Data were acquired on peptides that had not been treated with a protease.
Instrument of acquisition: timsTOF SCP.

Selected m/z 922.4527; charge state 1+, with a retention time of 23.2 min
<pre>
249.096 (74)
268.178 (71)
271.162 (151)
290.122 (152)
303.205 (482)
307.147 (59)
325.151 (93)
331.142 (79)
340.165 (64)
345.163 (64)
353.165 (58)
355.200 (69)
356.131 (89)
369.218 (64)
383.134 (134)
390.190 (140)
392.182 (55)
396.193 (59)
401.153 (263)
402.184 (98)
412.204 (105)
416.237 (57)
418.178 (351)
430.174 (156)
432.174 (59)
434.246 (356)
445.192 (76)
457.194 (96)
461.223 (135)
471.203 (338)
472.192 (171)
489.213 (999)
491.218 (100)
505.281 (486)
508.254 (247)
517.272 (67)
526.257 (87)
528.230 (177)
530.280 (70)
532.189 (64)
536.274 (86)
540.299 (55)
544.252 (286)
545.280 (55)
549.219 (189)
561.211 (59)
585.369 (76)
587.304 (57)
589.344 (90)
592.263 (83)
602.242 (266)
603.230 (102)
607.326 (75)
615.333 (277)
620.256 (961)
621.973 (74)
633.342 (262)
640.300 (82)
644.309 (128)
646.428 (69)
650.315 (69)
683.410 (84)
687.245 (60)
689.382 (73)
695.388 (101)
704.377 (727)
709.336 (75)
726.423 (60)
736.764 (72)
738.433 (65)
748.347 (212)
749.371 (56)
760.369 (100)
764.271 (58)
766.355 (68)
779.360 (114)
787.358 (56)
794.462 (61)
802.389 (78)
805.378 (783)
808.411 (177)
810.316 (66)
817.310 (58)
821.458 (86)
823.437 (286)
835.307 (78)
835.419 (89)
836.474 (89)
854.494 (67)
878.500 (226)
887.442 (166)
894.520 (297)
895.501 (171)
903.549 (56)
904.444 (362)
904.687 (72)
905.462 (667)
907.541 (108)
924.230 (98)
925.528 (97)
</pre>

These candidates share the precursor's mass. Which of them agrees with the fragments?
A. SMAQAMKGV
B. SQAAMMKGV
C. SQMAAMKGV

A

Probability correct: 0.99
Fragment matches: y3 303.205 | y4 434.246 | y5 505.281 | y6 633.342 | y7 704.377 | y8 835.419 | b3 290.122 | b4 418.178 | b5 489.213 | b6 620.256 | b7 748.347 | b8 805.378 | y4-H2O 416.237 | b4-NH3 401.153 | b5-H2O 471.203 | b5-NH3 472.192 | b6-H2O 602.242 | b6-NH3 603.230 | b8-H2O 787.358 | a5 461.223 | a6 592.263 | prec-H2O 904.444 | MAQ internal 331.142 | MAQA internal 402.184